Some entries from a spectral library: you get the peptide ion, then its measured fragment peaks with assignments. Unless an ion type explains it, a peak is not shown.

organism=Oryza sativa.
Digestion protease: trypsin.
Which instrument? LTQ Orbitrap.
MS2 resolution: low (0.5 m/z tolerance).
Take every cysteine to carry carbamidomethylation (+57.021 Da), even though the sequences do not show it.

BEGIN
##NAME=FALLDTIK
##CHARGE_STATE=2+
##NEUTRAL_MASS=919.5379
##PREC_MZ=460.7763
peak_mz | I(rel) | Annotation
191.1 | 16 | a2
219.1 | 22 | b2
332.1 | 7 | b3
361.3 | 3 | y3
445.4 | 6 | b4
452.6 | 11 | precursor-NH3²⁺
476.4 | 5 | y4
560.4 | 8 | b5
589.6 | 26 | y5
702.4 | 100 | y6
773.5 | 21 | y7
END
P(correct): 99%

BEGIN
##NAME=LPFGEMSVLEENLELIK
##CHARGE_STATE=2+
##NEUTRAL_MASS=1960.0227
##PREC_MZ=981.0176
peak_mz | I(rel) | Annotation
544.4 | 29 | b5
729.5 | 36 | y6
858.5 | 22 | y7
861.3 | 46 | b8
862.3 | 19 | b8+i
924.6 | 42 | y16²⁺
969.4 | 21 | y8-H2O
1100.5 | 57 | y9
1101.4 | 49 | y9+i
1103.4 | 39 | b10
1199.6 | 35 | y10
1286.7 | 100 | y11
1287.8 | 31 | y11+i
1417.5 | 24 | y12
1588.4 | 21 | b14
1603.9 | 15 | y14
1750.7 | 22 | y15
1751.6 | 17 | y15+i
1814.9 | 18 | b16
END
P(correct): 99%

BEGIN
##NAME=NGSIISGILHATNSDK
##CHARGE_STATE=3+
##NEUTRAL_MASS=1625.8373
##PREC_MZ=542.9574
peak_mz | I(rel) | Annotation
172.1 | 3 | b2
241.1 | 10 | b3-H2O
259.0 | 4 | b3
354.0 | 10 | b4-H2O
355.1 | 1 | b4-H2O+i
372.2 | 3 | b4
443.3 | 4 | y8²⁺
480.0 | 10 | y14-H2O³⁺
528.3 | 20 | y10²⁺
571.8 | 35 | y11²⁺
628.4 | 100 | y12²⁺
684.8 | 57 | y13²⁺
728.4 | 23 | y14²⁺
756.9 | 4 | y15²⁺
END
P(correct): 99%

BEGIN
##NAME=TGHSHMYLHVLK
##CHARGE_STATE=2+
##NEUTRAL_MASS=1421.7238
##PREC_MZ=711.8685
peak_mz | I(rel) | Annotation
260.3 | 7 | y2
278.2 | 10 | b3-H2O
296.2 | 6 | b3
359.4 | 5 | y3
383.3 | 6 | b4
496.4 | 13 | y4
502.2 | 9 | b5-H2O
533.0 | 55 | b9²⁺
564.4 | 6 | y9²⁺
582.5 | 100 | b10²⁺
609.4 | 9 | y5
633.1 | 72 | y10²⁺ or b6-H2O
639.1 | 86 | b11²⁺
651.4 | 11 | b6
661.4 | 6 | y11²⁺
703.0 | 20 | precursor-H2O²⁺
772.4 | 18 | y6
773.6 | 5 | y6+i
814.4 | 13 | b7
903.4 | 22 | y7
904.5 | 7 | y7+i
909.4 | 8 | b8-H2O
927.5 | 28 | b8
928.5 | 7 | b8+i
1040.5 | 30 | y8
1041.5 | 12 | y8+i
1046.5 | 5 | b9-H2O
1064.4 | 18 | b9
1065.4 | 7 | b9+i
1127.5 | 33 | y9
1128.6 | 14 | y9+i
1145.5 | 6 | b10-H2O
1146.4 | 5 | b10-H2O+i
1163.5 | 33 | b10
1164.6 | 12 | b10+i
1276.6 | 7 | b11
1277.5 | 4 | b11+i
END
P(correct): 99%

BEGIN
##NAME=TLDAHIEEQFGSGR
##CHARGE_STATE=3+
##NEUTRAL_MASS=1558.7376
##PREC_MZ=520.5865
peak_mz | I(rel) | Annotation
187.2 | 19 | a2
215.0 | 15 | b2 or y2-NH3
262.1 | 4 | y5²⁺
319.2 | 9 | y3
376.2 | 81 | y4
377.3 | 13 | y4+i
505.3 | 5 | y5-H2O
506.3 | 5 | y5-NH3
510.4 | 23 | b9-H2O²⁺
584.1 | 30 | b10-H2O²⁺ or b10-NH3²⁺
592.8 | 23 | b10²⁺
616.2 | 9 | y11²⁺
621.5 | 4 | b11²⁺
664.8 | 40 | b12²⁺
673.4 | 100 | y12²⁺
730.0 | 4 | y13²⁺
780.4 | 9 | y7 or b7
1037.5 | 13 | b9
1038.4 | 4 | b9+i
END
P(correct): 99%